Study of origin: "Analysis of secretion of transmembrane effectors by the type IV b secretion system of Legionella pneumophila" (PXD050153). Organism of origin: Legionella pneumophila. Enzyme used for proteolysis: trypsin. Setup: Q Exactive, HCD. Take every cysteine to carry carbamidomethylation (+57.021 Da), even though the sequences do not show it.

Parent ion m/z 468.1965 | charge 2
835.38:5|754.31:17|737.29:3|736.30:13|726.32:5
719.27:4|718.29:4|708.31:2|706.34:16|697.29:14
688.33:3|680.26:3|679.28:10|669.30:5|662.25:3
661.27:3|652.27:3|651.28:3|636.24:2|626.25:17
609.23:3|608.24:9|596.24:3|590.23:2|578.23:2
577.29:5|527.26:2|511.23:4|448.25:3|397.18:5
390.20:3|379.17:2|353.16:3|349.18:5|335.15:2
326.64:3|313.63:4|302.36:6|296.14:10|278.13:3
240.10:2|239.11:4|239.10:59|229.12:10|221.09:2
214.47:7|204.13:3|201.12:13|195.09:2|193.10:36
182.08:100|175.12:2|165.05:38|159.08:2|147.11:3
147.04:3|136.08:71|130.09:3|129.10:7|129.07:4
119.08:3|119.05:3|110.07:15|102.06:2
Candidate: TGHTNDAGY (99%)
Precursor mass error: +0.4 ppm | Intensity explained: 64% | Backbone bonds with an ion: 7 of 8 | Residues whose order the peaks leave open: T1-G2
Peaks accounted for:
182.08	y1+
136.08	immonium Y
239.10	y2+
626.25	b6+
754.31	b8+
110.07	immonium H
697.29	b7+
736.30	b8-H2O+
679.28	b7-H2O+
296.14	b3+
608.24	b6-H2O+
726.32	a8+
397.18	b4+
669.30	a7+
239.11	internal-HT
313.63	b6++
511.23	b5+
129.07	internal-AG
609.23	b6-NH3+
278.13	b3-H2O+
680.26	b7-NH3+
353.16	internal-HTN
737.29	b8-NH3+
195.09	internal-GH
221.09	y2-H2O+
379.17	b4-H2O+
159.08	b2+